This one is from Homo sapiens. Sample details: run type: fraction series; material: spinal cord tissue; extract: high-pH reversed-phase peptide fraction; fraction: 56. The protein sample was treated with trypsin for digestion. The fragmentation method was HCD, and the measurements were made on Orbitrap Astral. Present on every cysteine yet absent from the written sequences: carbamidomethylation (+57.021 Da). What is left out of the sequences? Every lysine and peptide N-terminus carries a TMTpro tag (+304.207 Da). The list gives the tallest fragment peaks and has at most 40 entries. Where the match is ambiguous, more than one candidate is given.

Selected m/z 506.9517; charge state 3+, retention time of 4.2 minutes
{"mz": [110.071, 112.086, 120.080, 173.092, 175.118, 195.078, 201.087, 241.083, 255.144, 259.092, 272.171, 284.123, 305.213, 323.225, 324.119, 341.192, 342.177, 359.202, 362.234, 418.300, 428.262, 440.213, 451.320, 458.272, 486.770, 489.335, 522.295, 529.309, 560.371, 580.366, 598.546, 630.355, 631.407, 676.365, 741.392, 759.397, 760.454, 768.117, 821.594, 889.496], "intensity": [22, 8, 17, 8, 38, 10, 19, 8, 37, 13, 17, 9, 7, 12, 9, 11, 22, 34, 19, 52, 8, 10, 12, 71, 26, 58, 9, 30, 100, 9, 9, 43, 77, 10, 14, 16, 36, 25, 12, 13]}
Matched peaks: {"560.37": "b3", "631.41": "b4", "458.27": "y4", "489.34": "b2", "418.30": "b1", "630.36": "y6", "175.12": "y1", "255.14": "y2-NH3", "760.45": "b5", "359.20": "y3", "529.31": "y5", "342.18": "y3-NH3", "201.09": "int. AE", "272.17": "y2", "759.40": "y7", "741.39": "y7-H2O", "259.09": "int. EE", "889.50": "b6", "341.19": "y3-H2O", "241.08": "int. EE-H2O", "112.09": "immonium R-NH3", "173.09": "int. TA", "305.21": "intact tag"}
Peptide: LAAAEETAVSPR, very high, 99%
Chemical formula: C59[13C]7H112N16[15N]2O22; Error: -2.7 ppm; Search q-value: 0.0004; Neutral mass: 1517.833 Da; Stretches of unproven order: none